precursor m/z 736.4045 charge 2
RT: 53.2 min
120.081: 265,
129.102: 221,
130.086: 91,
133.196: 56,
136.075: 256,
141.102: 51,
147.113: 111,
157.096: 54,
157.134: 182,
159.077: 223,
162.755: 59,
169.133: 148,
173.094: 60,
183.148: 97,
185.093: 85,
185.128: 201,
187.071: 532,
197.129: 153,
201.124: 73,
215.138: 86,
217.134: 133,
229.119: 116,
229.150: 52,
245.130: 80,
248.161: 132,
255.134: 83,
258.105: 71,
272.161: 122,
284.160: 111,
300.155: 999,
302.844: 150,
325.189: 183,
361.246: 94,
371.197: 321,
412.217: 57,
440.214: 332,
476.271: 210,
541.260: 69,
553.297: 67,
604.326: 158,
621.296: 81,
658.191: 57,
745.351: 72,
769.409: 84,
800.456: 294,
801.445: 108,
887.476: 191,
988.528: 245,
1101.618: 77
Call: DALALTSPVQDLTK (99%)
Modifications: none | Formula: C64H110N16O23 | Precursor mass error: +1.0 ppm | Bond coverage: 12 of 13 | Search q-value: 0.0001
Annotated peaks: 129.102 y1-H2O | 130.086 y1-NH3 | 147.113 y1 | 157.096 SP-CO internal | 157.134 AL-CO internal | 159.077 a2 | 169.133 PV-CO internal | 185.093 SP internal | 185.128 AL internal | 187.071 b2 | 197.129 PV internal | 201.124 DL-CO internal | 215.138 LT internal | 229.119 DL internal | 248.161 y2 | 272.161 a3 | 284.160 SPV internal | 300.155 b3 | 325.189 PVQ internal | 361.246 y3 | 371.197 b4 | 412.217 SPVQ internal | 440.214 PVQD internal | 476.271 y4 | 553.297 PVQDL internal | 604.326 y5 | 769.409 b8 | 800.456 y7 | 887.476 y8 | 988.528 y9 | 1101.618 y10

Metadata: Sample details: material: conidial surface peptides (trypsin shaving); medium: potato dextrose agar. Proteolysis was carried out with trypsin. The peptides were measured on Q Exactive HF.